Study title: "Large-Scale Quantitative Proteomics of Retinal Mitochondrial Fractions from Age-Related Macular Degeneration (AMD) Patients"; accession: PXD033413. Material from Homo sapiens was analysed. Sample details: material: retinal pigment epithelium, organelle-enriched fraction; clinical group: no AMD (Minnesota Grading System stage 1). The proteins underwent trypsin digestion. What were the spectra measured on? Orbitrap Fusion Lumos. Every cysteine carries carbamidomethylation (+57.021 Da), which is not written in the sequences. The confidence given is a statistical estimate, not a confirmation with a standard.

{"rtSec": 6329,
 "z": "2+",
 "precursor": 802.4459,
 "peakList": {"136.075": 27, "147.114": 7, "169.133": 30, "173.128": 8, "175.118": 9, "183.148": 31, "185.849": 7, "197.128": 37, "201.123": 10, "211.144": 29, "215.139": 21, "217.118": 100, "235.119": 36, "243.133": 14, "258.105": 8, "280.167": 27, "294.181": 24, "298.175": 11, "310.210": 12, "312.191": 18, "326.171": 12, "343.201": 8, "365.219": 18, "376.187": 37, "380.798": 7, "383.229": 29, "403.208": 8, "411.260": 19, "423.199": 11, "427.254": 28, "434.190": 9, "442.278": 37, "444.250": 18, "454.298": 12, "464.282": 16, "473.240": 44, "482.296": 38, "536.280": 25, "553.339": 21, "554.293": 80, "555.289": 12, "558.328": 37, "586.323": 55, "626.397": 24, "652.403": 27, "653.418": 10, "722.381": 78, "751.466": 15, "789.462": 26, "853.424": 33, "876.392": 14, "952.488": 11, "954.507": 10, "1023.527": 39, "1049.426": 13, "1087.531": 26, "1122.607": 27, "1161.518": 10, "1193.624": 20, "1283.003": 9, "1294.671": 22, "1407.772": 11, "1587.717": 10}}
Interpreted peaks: [(169.133, "a2"), (197.128, "b2"), (201.123, "y2-H2O"), (294.181, "internal PLT-H2O"), (310.210, "b3"), (312.191, "internal PLT"), (383.229, "internal PLTA"), (403.208, "internal PAPH"), (411.260, "b4"), (423.199, "internal PHTS"), (454.298, "a5"), (464.282, "b5-H2O"), (482.296, "b5"), (536.280, "y5-H2O"), (554.293, "y5"), (652.403, "b7"), (722.381, "y7"), (751.466, "b8"), (853.424, "y8"), (952.488, "y9"), (1023.527, "y10"), (1122.607, "y11"), (1193.624, "y12"), (1294.671, "y13"), (1407.772, "y14")]
Best match: VPLTAVAVMPAPHTSI (secure)
Modified residues: none
Chemical formula: C73H122N18O20S
Theoretical neutral mass: 1602.8803 Da
Error: -1.9 ppm
Matched intensity: 44%
Backbone bonds with an ion: 9 of 15
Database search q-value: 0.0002
Measured neutral mass: 1602.877 Da
Peptide ends: one end was not made by the enzyme
Order not fixed by the main ion series: V1-P2, P10-A11, P12-I16